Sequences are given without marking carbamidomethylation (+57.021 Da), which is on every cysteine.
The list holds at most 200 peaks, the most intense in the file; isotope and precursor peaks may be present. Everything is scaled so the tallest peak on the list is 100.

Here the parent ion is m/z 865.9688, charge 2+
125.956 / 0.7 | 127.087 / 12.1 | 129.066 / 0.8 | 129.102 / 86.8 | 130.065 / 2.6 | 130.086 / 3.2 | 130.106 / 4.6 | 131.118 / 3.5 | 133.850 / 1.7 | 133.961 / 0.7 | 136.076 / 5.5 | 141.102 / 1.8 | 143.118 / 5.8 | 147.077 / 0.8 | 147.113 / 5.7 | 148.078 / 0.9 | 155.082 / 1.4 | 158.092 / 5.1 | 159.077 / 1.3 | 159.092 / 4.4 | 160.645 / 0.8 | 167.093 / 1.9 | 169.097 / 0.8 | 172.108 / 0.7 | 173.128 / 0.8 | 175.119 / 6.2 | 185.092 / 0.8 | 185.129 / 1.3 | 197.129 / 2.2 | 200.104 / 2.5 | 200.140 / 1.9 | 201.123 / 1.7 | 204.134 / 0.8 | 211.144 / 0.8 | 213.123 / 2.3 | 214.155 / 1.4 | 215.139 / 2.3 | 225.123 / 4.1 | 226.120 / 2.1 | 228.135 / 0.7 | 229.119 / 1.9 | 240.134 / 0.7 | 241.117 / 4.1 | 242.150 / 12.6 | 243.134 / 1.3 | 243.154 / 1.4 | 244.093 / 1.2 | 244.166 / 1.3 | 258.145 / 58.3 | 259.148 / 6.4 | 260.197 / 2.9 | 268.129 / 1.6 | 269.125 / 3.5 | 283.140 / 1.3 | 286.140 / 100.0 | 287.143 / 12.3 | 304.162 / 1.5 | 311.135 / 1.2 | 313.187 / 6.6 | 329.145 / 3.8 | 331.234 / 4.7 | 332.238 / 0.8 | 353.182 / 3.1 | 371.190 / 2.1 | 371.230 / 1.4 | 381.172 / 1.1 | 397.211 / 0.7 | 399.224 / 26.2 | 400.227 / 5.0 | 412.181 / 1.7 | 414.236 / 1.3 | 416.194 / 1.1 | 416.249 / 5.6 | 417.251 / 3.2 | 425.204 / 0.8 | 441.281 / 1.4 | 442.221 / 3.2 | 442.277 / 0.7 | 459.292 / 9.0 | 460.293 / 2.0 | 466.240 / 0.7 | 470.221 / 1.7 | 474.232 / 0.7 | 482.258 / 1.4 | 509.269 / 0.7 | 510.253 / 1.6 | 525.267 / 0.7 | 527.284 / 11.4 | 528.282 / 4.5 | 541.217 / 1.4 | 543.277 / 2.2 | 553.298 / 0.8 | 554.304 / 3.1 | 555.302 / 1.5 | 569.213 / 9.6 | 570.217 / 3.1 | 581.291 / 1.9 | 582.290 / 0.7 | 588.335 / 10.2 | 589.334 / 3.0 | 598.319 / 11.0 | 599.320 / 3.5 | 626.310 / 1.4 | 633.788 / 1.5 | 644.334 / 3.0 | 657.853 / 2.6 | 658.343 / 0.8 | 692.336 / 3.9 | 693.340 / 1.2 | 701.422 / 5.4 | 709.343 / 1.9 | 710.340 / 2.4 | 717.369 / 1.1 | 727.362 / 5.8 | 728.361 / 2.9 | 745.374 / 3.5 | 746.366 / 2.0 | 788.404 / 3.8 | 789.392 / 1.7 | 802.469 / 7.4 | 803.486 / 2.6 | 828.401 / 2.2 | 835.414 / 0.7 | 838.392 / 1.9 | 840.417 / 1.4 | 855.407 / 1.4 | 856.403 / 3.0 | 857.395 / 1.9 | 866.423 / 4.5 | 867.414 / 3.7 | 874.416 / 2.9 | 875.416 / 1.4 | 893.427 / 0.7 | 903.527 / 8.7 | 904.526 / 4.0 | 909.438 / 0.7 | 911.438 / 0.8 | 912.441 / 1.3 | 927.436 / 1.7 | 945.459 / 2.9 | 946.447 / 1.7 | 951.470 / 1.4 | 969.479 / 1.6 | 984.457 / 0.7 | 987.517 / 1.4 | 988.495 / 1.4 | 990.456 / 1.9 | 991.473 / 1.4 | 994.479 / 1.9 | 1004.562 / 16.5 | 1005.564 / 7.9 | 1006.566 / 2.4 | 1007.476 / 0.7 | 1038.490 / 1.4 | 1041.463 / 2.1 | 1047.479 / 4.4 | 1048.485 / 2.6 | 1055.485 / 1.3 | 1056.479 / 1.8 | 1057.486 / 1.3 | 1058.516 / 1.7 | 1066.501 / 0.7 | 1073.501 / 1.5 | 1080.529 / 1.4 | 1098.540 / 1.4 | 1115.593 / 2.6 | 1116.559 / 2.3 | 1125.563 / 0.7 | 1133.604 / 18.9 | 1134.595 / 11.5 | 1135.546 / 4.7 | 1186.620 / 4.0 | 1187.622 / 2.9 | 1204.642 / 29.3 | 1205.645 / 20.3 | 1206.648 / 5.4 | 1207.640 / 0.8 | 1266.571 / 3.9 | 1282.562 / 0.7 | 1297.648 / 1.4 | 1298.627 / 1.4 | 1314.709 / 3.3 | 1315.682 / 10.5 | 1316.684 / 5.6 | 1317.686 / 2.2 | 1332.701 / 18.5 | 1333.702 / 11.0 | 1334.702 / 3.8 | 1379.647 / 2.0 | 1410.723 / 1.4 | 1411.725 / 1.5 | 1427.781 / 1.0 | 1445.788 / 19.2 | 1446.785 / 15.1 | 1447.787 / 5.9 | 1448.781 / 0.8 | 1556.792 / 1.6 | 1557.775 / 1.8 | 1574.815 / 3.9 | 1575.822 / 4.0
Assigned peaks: 147.113: y1 +K | 1004.562: y8 | 1133.604: y9 +Q[Deamidated] | 1204.642: y10 +A | 1332.701: y11 +Q | 1445.788: y12 +L | 229.119: b2 +VE | 286.140: b3 +G | 399.224: b4 +L | 527.284: b5 +Q | 598.319: b6 +A | 727.362: b7 +Q[Deamidated] | 129.102: y1-H2O | 130.086: y1-NH3 | 200.140: y2-H2O | 1315.682: y11-NH3 | 658.343: y11-NH3 2+ | 268.129: b3-H2O | 509.269: b5-H2O | 510.253: b5-NH3 | 581.291: b6-NH3 | 709.343: b7-H2O | 710.340: b7-NH3 | 201.123: a2 | 258.145: a3 | 371.230: a4 | 172.108: int QA-CO | 185.129: int AL | 200.104: int QA | 214.155: int LQ-CO | 242.150: int LQ | 313.187: int LQA | 329.145: int QAQ[Deamidated] | 136.076: imm(Y) | 159.092: imm(W) | 130.106: y1-H2O isotope | 243.154: int LQ isotope | 259.148: a3 isotope | 287.143: b3 isotope | 400.227: b4 isotope | 582.290: b6-NH3 isotope | 599.320: b6 isotope | 728.361: b7 isotope | 1005.564: y8 isotope | 1006.566: y8 2nd isotope | 1205.645: y10 isotope | 1206.648: y10 2nd isotope | 1316.684: y11-NH3 isotope | 1317.686: y11-NH3 2nd isotope | 1333.702: y11 isotope | 1334.702: y11 2nd isotope | 1446.785: y12 isotope | 1447.787: y12 2nd isotope | 1448.781: y12 3rd isotope
Interpretation: VEGLQAQ[Deamidated]ALYPWRAK
How sure: 0.99
Mods: deamidation on Q7 | Theoretical neutral mass: 1729.9152 Da | From protein: Intersectin-1 (ITSN1, Q15811) | Location: 913-927 | Species: Homo sapiens | Order taken from the database: V1-E2, A8-A14

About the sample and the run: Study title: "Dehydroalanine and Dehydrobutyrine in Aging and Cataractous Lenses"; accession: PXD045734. Source species: Homo sapiens. Conditions of this sample: material: lens fiber cells; extract: urea-insoluble fraction; lens region: cortex. Enzymatic digestion was performed using trypsin. Setup: Q Exactive, HCD.